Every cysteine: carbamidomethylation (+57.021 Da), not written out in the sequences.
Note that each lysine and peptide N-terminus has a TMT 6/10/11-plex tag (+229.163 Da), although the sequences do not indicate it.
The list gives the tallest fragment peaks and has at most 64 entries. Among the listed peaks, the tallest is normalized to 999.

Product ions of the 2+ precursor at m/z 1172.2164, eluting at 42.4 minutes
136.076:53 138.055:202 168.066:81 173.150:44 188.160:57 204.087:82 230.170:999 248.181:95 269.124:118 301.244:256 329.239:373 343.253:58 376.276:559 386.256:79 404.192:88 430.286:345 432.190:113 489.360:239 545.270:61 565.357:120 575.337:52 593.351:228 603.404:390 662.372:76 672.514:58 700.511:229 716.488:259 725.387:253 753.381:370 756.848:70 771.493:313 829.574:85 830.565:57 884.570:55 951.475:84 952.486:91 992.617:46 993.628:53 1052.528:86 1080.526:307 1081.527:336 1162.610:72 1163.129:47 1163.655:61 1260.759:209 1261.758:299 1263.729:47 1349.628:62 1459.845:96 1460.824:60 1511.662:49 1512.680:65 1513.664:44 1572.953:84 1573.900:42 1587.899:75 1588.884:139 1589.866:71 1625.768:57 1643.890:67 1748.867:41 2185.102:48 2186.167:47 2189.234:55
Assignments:
136.076 → imm. Y
230.170 → whole tag
343.253 → b1
376.276 → y1
489.360 → y2
672.514 → a2
700.511 → b2
771.493 → y5
884.570 → y6
1459.845 → b8
1572.953 → b9
1643.890 → y12
Rank 1: LKPQYLEELPGQLK
Match confidence: 0.90
Modified residues: only the fixed ones
Bonds covered: 6 of 13
Protein: Glutathione S-transferase Mu 3 (GSTM3, P21266)
Protein positions: 127-140
Protein's organism: Homo sapiens
Observed mass: 2342.418 Da
Residues the ladder does not order: P3-E8, P10-Q12

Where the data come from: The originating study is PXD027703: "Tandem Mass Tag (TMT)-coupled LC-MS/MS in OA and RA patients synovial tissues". This one is from Homo sapiens. Experimental condition: run type: fraction series; material: synovial tissue; mixed groups: rheumatoid arthritis pools and osteoarthritis pools; extract: high pH reversed-phase peptide fraction. The peptides result from digestion with trypsin. Spectra were acquired by HCD fragmentation; the instrument was Q Exactive.